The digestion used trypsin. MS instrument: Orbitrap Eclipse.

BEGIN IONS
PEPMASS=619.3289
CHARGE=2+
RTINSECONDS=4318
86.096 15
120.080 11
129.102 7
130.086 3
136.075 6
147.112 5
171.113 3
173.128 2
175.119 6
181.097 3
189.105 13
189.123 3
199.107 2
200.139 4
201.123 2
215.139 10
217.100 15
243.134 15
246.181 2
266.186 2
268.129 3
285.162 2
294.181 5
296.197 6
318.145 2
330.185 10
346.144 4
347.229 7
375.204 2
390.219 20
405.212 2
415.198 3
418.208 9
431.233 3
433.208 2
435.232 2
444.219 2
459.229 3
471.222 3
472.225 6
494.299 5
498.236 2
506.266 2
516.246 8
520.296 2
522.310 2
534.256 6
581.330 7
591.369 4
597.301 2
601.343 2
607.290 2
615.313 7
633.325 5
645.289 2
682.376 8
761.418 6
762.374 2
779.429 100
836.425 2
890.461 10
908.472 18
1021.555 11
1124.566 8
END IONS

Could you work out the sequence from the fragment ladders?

With a charge of 2+, the precursor at m/z 619.3289 amounts to 1236.643 Da as a neutral molecule.

y ions read from the C-terminal end; the starting point is water plus a proton (19.018):
y1 147.112: +128.094 = K
y2 246.181: +99.069 = V
y3 347.229: +101.048 = T
y4 494.299: +147.070 = F
y5 581.330: +87.031 = S
y6 682.376: +101.046 = T
y7 779.429: +97.053 = P
y8 908.472: +129.043 = E
y9 1021.555: +113.083 = L/I
y10 1124.566: +103.011 = C
What remains between the final y ion and the whole peptide (MH+)? 113.08 = L/I

b series from the N-terminal end, starting value H+ (1.007):
b2 217.100: +216.093 = a mass that would fit D + T, or E + S
b3 330.185: +113.085 = L/I
b4 459.229: +129.044 = E

Peptide: LCLEPTSFTVK | calculated mass: 1236.642 Da. Caveat: nothing in these steps tells L from I.

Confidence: very high
Fragment annotation: 147.112 y1, 246.181 y2, 347.229 y3, 494.299 y4, 581.330 y5, 682.376 y6, 779.429 y7, 390.219 y7++, 908.472 y8, 1021.555 y9, 1124.566 y10, 217.100 b2, 330.185 b3, 459.229 b4, 129.102 y1-H2O, 130.086 y1-NH3, 761.418 y7-H2O, 890.461 y8-H2O, 189.105 a2, 431.233 a4, 171.113 int(PT-CO), 173.128 int(TV-CO), 181.097 int(PT-H2O), 199.107 int(PT), 201.123 int(TV), 215.139 int(LE-CO), 243.134 int(LE), 346.144 int(CLE), 433.208 int(PTSF), 534.256 int(PTSFT), 633.325 int(PTSFTV), 86.096 imm L/I, 120.080 imm F